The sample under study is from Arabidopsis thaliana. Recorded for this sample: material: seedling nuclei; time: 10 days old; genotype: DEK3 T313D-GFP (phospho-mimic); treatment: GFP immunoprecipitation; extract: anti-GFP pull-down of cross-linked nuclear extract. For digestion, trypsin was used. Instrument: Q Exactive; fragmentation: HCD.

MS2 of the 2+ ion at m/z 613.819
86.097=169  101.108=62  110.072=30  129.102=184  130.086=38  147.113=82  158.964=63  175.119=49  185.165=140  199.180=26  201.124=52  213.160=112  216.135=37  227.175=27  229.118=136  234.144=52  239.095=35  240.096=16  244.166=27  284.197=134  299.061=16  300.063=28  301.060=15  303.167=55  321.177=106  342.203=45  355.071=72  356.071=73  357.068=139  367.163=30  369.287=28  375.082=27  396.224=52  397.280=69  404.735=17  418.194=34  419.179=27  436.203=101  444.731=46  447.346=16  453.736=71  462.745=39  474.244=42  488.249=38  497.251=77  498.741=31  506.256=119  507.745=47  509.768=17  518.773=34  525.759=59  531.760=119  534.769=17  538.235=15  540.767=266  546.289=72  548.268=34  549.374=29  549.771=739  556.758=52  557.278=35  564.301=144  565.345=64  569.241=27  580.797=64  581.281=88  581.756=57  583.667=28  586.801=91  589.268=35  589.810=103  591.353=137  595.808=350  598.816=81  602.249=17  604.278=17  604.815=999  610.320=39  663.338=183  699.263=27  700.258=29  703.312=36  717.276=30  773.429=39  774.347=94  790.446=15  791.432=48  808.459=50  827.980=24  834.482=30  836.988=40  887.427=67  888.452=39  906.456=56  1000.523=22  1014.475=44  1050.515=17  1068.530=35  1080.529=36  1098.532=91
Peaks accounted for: 86.097 imm. L/I, 101.108 imm. K, 129.102 y1-H2O, 130.086 y1-NH3, 147.113 y1, 185.165 a2, 199.180 int(LI-CO), 213.160 b2, 216.135 y2-H2O, 227.175 int(LI), 234.144 y2, 284.197 b3, 303.167 y3-H2O, 321.177 y3, 369.287 a4, 396.224 b7++, 397.280 b4, 418.194 y4-H2O, 419.179 y4-NH3, 436.203 y4, 444.731 b8-H2O++, 453.736 b8++, 488.249 b9-H2O++, 497.251 b9++, 498.741 y9-H2O++, 507.745 y9++, 531.760 b10-H2O++, 540.767 b10++, 546.289 y5-H2O, 548.268 y10-H2O++, 557.278 y10++, 564.301 y5, 604.815 p-H2O++, 663.338 b6, 699.263 y6-H2O, 700.258 y6-NH3, 717.276 y6, 773.429 b7-H2O, 791.432 b7, 888.452 b8-H2O, 906.456 b8, 1014.475 y9, 1080.529 b10
Best hit: LVALIDKDSSK and a calcium ion in place of two protons (+37.947 Da), position not fixed by the fragments (90%)
Measured neutral mass: 1225.623 Da